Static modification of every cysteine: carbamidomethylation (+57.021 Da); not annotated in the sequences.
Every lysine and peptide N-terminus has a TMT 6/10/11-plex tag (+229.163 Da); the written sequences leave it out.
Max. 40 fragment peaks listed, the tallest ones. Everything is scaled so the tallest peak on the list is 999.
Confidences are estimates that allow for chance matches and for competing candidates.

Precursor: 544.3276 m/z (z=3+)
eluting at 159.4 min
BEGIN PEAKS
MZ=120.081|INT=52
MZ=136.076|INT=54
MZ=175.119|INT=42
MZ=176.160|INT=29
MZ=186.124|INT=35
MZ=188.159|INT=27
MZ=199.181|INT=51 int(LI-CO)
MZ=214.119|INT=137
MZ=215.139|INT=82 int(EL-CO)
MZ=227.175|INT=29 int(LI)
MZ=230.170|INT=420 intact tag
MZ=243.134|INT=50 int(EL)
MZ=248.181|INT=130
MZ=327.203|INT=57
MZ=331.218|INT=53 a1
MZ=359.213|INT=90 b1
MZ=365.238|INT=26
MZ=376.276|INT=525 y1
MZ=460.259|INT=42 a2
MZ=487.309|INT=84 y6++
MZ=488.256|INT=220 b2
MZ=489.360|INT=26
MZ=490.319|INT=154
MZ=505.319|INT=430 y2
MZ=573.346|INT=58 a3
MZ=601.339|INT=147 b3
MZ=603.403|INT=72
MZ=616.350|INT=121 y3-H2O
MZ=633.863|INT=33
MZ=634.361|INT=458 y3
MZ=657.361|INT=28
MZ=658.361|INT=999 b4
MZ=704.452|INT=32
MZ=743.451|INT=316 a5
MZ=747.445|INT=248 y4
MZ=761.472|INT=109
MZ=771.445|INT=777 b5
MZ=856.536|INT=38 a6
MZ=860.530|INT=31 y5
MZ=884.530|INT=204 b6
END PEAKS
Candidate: EELGLILEEK (confidence 0.99)
Modified residues: only the fixed ones | Calculated mass: 1629.9595 Da | Bond coverage: 9 of 9 | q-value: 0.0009 | Source protein: A-kinase anchor protein 9 (AKAP9, Q99996) | Location: 514-523 | Taxon: Homo sapiens | Stretches of unproven order: none

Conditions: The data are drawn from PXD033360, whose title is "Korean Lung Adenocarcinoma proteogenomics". Organism of origin: Homo sapiens. The sample: material: lung tissue; clinical group: never-smoker lung adenocarcinoma without EGFR or ALK alteration; extract: tryptic peptides, high-pH reversed-phase fraction, global proteome; fraction: 6. Digestion enzyme: trypsin. Instrument: Q Exactive (fragmentation by HCD).